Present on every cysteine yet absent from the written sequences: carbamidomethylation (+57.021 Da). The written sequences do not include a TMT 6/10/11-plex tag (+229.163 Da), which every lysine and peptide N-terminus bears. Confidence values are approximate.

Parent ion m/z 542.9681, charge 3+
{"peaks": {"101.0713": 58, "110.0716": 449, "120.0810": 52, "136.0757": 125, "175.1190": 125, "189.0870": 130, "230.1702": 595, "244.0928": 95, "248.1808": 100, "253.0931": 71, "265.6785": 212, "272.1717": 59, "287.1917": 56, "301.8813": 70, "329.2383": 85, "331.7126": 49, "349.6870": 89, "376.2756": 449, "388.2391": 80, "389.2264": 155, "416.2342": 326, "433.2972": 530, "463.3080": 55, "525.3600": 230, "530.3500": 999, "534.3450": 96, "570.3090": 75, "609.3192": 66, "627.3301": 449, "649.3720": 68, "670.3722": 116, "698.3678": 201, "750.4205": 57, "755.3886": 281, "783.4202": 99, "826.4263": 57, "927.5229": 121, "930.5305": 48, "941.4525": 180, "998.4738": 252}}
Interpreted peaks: 230.1702 [tag ion]; 244.0928 [int(GAD)]; 265.6785 [y3++]; 287.1917 [b1+]; 376.2756 [y1+]; 388.2391 [a2+]; 416.2342 [b2+]; 433.2972 [y2+]; 530.3500 [y3+]; 570.3090 [b4+]; 609.3192 [b5-H2O+]; 627.3301 [b5+]; 670.3722 [a6+]; 698.3678 [b6+]; 755.3886 [b7+]; 826.4263 [b8+]; 941.4525 [b9+]; 998.4738 [b10+]
Candidate: GEPGGAGADGVPGK
ID confidence: near certain
Monoisotopic mass: 1625.8779 Da; Share of listed intensity explained: 68%; Cleavages seen: 12 of 13; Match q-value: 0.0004; Source protein: Collagen alpha-1(III) chain (Col3a1, P08121); Location: 743-756; Taxon: Mus musculus; Measured neutral mass: 1625.882 Da

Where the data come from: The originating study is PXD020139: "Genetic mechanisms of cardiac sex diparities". In terms of species, the sample is from Mus musculus. Sample conditions: material: heart; mixed conditions: sexes and strains or genotypes in one TMT set; fraction: 3. Proteolysis was carried out with trypsin. Fragmentation was carried out by HCD, with Q Exactive HF as the instrument.